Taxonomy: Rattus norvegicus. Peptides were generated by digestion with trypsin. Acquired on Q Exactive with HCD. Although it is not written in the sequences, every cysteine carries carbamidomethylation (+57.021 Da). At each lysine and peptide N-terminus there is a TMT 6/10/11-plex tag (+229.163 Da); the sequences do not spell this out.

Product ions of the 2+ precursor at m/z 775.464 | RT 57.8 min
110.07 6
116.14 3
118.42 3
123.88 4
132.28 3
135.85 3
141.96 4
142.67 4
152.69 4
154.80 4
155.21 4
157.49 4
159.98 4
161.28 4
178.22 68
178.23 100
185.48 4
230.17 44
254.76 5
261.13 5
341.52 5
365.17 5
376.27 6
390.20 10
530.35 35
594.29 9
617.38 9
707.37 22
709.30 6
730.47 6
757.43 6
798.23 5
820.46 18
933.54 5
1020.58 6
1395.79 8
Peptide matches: {"CFGLLLSPGK": 0.99}
Mods: only the fixed ones
Calculated monoisotopic mass: 1548.9104 Da
Share of listed intensity explained: 39%
Bonds covered: 7 of 9
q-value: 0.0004
Observed mass: 1548.913 Da
Residues the ladder does not order: F2-G3, P8-G9
Peak annotations:
| m/z | ion |
|---|---|
| 376.27 | y1 |
| 530.35 | y3 |
| 617.38 | y4 |
| 730.47 | y5 |
| 390.20 | b1 |
| 594.29 | b3 |
| 707.37 | b4 |
| 820.46 | b5 |
| 933.54 | b6 |
| 1020.58 | b7 |
| 230.17 | whole tag |